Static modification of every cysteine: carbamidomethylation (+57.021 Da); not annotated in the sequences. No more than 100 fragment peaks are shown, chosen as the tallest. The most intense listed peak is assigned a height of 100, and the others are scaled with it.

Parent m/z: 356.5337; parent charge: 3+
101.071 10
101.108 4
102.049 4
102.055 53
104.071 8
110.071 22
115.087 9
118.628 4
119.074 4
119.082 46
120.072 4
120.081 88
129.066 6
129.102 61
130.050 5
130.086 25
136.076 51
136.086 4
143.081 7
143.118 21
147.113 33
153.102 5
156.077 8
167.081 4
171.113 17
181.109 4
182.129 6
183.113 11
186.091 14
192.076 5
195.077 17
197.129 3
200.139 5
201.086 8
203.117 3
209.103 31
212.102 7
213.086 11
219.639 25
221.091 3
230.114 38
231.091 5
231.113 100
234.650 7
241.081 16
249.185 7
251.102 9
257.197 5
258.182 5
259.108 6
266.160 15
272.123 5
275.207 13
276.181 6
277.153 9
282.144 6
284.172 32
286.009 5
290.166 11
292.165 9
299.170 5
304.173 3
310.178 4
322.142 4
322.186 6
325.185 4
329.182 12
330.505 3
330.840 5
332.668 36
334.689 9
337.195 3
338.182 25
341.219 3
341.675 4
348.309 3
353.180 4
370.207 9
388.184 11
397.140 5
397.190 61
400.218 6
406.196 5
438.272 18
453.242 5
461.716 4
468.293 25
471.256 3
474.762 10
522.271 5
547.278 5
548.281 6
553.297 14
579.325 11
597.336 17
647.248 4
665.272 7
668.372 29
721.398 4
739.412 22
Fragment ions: 147.113 y1, 284.172 y2, 468.293 y4, 234.650 y4 2+, 597.336 y5, 299.170 y5 2+, 668.372 y6, 334.689 y6 2+, 739.412 y7, 370.207 y7 2+, 230.114 b2, 329.182 b3, 400.218 b4, 471.256 b5, 129.102 y1-H2O, 130.086 y1-NH3, 266.160 y2-H2O, 337.195 y3-H2O, 338.182 y3-NH3, 579.325 y5-H2O, 290.166 y5-H2O 2+, 721.398 y7-H2O, 474.762 y9-H2O 2+, 212.102 b2-H2O, 213.086 b2-NH3, 453.242 b5-H2O, 272.123 internal AAE, 322.186 internal IAH, 101.071 Imm-Q, 101.108 Imm-K, 102.055 Imm-E, 110.071 Imm-H
Likeliest peptide: TQVAAEIAHK
Confidence: 99%
Next best: none close
Mods: none; Calculated monoisotopic mass: 1066.5771 Da; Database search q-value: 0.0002; Observed mass: 1066.579 Da; Order not fixed by the main ion series: T1-Q2, I7-A8

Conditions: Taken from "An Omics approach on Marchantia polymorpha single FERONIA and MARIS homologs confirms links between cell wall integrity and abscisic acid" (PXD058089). The material is from Marchantia polymorpha. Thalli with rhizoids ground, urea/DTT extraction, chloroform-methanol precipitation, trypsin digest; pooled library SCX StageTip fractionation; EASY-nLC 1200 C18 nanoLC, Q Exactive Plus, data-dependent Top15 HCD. The sample: run type: fraction series; material: thallus with rhizoids; pooled conditions: Tak-1, Tak-2, Mpfer-1, Mpmri-1; extract: strong cation exchange fractionation; fraction: SCX fraction 6. Cleaved with trypsin. Instrument: Q Exactive Plus (fragmentation by HCD).